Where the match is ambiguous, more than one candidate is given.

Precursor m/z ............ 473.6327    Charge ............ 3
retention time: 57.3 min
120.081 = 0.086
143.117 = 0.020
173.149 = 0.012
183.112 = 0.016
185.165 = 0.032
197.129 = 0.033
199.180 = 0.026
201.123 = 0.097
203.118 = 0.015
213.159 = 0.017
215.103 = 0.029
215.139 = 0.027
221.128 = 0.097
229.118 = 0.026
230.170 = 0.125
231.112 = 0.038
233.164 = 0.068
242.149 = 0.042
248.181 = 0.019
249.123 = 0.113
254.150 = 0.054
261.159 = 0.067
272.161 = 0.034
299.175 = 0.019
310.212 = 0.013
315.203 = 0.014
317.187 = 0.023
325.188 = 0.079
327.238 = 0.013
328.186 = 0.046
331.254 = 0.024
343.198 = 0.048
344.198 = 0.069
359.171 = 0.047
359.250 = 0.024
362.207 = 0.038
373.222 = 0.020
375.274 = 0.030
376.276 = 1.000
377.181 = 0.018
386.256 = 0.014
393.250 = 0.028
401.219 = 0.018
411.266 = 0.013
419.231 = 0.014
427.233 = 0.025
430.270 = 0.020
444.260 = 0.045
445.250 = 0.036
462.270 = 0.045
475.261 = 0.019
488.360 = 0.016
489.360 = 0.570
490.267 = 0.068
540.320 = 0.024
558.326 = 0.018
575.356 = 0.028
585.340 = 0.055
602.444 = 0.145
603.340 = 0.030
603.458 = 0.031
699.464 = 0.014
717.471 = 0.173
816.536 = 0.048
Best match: AGLTFLVDLIK(+229.16), very strong, 99%
Mods: a TMT 6/10/11-plex tag on K11
Elemental formula: C65[13C]4H116N13[15N]O17
Precursor error: +1.1 ppm
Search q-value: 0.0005
Stretches of unproven order: A1-L3
Annotation: 376.276: y1, 489.360: y2, 717.471: y4, 602.444: y3, 230.170: cleaved tag, 249.123: internal TF, 201.123: internal DL-CO, 221.128: internal TF-CO, 120.081: imm F, 325.188: b4-H2O, 344.198: internal LTF-H2O, 490.267: b5, 233.164: internal FL-CO, 261.159: internal FL, 585.340: b6-H2O, 254.150: internal GLT-H2O, 343.198: b4, 816.536: y5, 328.186: internal LVD, 462.270: a5, 242.149: b3, 231.112: internal TF-H2O, 362.207: internal LTF, 272.161: internal GLT, 197.129: internal LT-H2O, 185.165: internal LV-CO, 215.103: internal VD, 393.250: y8+++, 215.139: internal LT, 229.118: internal DL, 359.250: y1-NH3, 213.159: internal LV, 419.231: internal GLTF, 315.203: a4, 699.464: y4-H2O

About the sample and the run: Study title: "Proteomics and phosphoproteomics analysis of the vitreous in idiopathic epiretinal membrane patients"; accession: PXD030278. In terms of species, the sample is from Homo sapiens. Sample details: material: vitreous humor. The sample was digested using trypsin. Which instrument and fragmentation? Orbitrap Exploris 480 and HCD.